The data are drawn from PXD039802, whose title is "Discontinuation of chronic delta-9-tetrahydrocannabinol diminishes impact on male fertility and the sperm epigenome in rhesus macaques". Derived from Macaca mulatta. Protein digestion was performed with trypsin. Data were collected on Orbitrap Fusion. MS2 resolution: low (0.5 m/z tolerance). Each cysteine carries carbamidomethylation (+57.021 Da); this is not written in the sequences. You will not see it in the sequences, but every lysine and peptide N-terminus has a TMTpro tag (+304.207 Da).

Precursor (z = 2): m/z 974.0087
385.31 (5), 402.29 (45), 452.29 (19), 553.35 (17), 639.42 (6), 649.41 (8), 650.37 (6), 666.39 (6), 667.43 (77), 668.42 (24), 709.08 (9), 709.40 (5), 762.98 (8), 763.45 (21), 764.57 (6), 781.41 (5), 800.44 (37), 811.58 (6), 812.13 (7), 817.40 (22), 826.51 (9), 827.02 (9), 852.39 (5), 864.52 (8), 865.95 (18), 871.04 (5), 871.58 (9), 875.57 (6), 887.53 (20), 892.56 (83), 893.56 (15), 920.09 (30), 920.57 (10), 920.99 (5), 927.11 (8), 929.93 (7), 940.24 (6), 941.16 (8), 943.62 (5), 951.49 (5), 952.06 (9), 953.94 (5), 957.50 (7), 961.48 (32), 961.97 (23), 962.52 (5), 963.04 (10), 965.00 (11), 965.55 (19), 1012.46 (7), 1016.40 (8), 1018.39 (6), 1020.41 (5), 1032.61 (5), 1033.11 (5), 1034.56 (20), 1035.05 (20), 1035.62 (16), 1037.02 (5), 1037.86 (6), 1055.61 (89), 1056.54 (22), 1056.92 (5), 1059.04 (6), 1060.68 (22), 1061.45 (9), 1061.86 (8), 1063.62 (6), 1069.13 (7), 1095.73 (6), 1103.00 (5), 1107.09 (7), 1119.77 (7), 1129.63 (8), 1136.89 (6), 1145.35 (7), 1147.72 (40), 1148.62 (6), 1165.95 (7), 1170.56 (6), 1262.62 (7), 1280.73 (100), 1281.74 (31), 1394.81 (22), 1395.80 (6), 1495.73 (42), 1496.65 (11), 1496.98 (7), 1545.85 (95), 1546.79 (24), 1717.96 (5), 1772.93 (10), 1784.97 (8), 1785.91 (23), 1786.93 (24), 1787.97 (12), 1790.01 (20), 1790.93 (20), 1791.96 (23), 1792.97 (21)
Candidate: FTNPQPASPWDNLR (confidence 0.99)
Mods: only the fixed ones; Formula: C82[13C]7H132N22[15N]2O25; Bonds covered: 8 of 13; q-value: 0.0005; Measured neutral mass: 1946.003 Da
Annotated peaks: 385.31 is y3-NH3+, 402.29 is y3+, 452.29 is b1+, 553.35 is b2+, 639.42 is a3+, 649.41 is b3-H2O+, 667.43 is b3+, 668.42 is b3+ isotope, 800.44 is y6+, 864.52 is a5+, 875.57 is b5-NH3+, 887.53 is y7+, 892.56 is b5+, 893.56 is b5+ isotope, 965.00 is precursor-H2O++, 1032.61 is a7+, 1055.61 is y9+, 1056.54 is y9+ isotope, 1060.68 is b7+, 1119.77 is a8+, 1129.63 is b8-H2O+, 1147.72 is b8+, 1148.62 is b8+ isotope, 1262.62 is y11-H2O+, 1280.73 is y11+, 1281.74 is y11+ isotope, 1394.81 is y12+, 1395.80 is y12+ isotope, 1495.73 is y13+, 1496.65 is y13+ isotope, 1545.85 is b11+, 1546.79 is b11+ isotope, 1772.93 is b13+